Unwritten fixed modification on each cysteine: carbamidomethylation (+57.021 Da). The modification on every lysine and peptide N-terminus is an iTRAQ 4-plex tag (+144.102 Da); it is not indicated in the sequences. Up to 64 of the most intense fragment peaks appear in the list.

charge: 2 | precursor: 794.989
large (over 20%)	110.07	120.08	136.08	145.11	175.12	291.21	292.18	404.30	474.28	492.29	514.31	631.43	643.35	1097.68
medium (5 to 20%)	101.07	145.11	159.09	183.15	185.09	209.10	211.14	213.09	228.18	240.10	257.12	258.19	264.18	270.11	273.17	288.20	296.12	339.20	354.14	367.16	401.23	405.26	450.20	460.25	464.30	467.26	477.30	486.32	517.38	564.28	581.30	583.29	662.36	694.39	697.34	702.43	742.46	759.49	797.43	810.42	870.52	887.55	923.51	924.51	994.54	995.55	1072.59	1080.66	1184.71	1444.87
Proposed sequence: FLSPLQQNLLK (99%)
Elemental formula: C69[13C]6H125N17[15N]2O18; Cleavages seen: 9 of 10; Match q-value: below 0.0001; Protein: UDP-glucose:glycoprotein glucosyltransferase 1 (Uggt1, Q6P5E4); Location: 109-119; Order taken from the database: P4-L5
Identified fragments:
291.21,y1
145.11,cleaved tag
292.18,b1
404.30,y2
474.28,b3-H2O
1097.68,y8
492.29,b3
120.08,F immonium
631.43,y4
339.20,int PLQ
517.38,y3
183.15,int PL-CO
264.18,a1
405.26,b2
759.49,y5
1184.71,y9
581.30,int PLQQN
742.46,y5-NH3
211.14,int PL
870.52,y6-NH3
702.43,b5
464.30,a3
694.39,int PLQQNL
467.26,int PLQQ
185.09,int SP
887.55,y6
1072.59,b8
101.07,Q immonium
1080.66,y8-NH3
257.12,int QQ

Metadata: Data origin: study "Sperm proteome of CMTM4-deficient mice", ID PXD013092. The biological material was derived from Mus musculus. The sample: material: sperm; itraq mix: Cmtm4 knockout and wild type. Cleaved with trypsin. Instrument | Q Exactive.